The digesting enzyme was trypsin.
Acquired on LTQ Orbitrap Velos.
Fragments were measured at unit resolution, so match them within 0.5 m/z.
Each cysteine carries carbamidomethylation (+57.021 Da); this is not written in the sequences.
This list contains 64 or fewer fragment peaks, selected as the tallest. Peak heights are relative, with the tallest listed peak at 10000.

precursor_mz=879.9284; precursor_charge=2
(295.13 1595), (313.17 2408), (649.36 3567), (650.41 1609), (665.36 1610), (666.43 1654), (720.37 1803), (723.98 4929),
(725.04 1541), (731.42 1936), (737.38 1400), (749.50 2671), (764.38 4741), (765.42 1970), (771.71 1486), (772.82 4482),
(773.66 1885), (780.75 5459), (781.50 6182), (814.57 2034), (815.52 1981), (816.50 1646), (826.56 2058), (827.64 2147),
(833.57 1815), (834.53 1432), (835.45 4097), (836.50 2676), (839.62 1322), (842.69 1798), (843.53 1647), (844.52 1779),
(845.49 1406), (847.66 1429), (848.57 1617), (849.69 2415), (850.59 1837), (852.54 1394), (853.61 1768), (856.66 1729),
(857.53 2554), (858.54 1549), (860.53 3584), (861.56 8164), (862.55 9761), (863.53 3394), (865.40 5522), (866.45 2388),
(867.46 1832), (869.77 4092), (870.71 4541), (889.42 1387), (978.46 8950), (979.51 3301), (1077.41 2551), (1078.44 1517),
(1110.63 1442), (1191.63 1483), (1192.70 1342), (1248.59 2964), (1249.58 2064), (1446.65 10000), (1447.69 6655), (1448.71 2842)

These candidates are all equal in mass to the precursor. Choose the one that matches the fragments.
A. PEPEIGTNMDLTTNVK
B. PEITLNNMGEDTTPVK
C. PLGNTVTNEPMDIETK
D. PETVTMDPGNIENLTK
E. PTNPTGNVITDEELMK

PTNPTGNVITDEELMK, labeled E. Matches (b and y ions) = 1 for A, 0 for B, 1 for C, 1 for D and 13 for E.

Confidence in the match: 99%
Identified fragments: 295.13 is b3-H2O, 313.17 is b3, 649.36 is y5, 650.41 is y5+i, 665.36 is b7-NH3, 723.98 is y13^2, 764.38 is y6, 765.42 is y6+i, 780.75 is y14^2, 865.40 is y7, 866.45 is y7+i, 870.71 is prec-H2O^2, 978.46 is y8, 979.51 is y8+i, 1077.41 is y9, 1078.44 is y9+i, 1110.63 is b11, 1191.63 is y10, 1192.70 is y10+i, 1248.59 is y11, 1249.58 is y11+i, 1446.65 is y13, 1447.69 is y13+i